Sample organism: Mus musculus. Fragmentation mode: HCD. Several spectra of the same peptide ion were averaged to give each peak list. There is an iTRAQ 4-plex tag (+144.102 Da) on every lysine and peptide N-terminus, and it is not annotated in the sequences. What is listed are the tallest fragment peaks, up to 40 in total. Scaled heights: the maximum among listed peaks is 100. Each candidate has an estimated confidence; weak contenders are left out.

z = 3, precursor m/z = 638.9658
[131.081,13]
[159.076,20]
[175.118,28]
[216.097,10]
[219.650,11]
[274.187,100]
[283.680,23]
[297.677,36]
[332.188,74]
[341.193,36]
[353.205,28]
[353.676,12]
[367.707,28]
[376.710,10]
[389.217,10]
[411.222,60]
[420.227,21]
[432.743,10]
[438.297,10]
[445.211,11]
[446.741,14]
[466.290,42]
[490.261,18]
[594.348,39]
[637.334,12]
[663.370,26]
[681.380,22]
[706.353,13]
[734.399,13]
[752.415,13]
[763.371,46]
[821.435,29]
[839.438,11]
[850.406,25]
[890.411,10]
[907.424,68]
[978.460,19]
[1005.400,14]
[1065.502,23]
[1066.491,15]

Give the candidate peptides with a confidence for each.
HALQSASAGSGS[Phospho]FTDVR
Reliability: confident

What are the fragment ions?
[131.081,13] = internal SA-CO
[159.076,20] = internal SA
[175.118,28] = y1+
[216.097,10] = internal QS
[219.650,11] = unassigned
[274.187,100] = y2+
[283.680,23] = unassigned
[297.677,36] = b4++
[332.188,74] = b5-H2O++
[341.193,36] = b5++
[353.205,28] = b2+
[353.676,12] = y6-H3PO4++
[367.707,28] = b6-H2O++
[376.710,10] = b6++
[389.217,10] = y3+
[411.222,60] = b7-H2O++
[420.227,21] = b7++
[432.743,10] = unassigned
[438.297,10] = a3+
[445.211,11] = unassigned
[446.741,14] = b8-H2O++
[466.290,42] = b3+
[490.261,18] = y4+
[594.348,39] = b4+
[637.334,12] = y5+
[663.370,26] = b5-H2O+
[681.380,22] = b5+
[706.353,13] = y6-H3PO4+
[734.399,13] = b6-H2O+
[752.415,13] = b6+
[763.371,46] = y7-H3PO4+
[821.435,29] = b7-H2O+
[839.438,11] = unassigned
[850.406,25] = y8-H3PO4+
[890.411,10] = unassigned
[907.424,68] = y9-H3PO4+
[978.460,19] = y10-H3PO4+
[1005.400,14] = y9+
[1065.502,23] = y11-H3PO4+
[1066.491,15] = y11-H3PO4+ isotope

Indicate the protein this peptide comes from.
Fibronectin (Fn1, P11276), residues 274 to 290.

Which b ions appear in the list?
b2, b3, b4, b5, b6 and b7.

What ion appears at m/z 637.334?
Ion y5+ is the peak at m/z 637.334: the last 5 residues (FTDVR), charge 1+.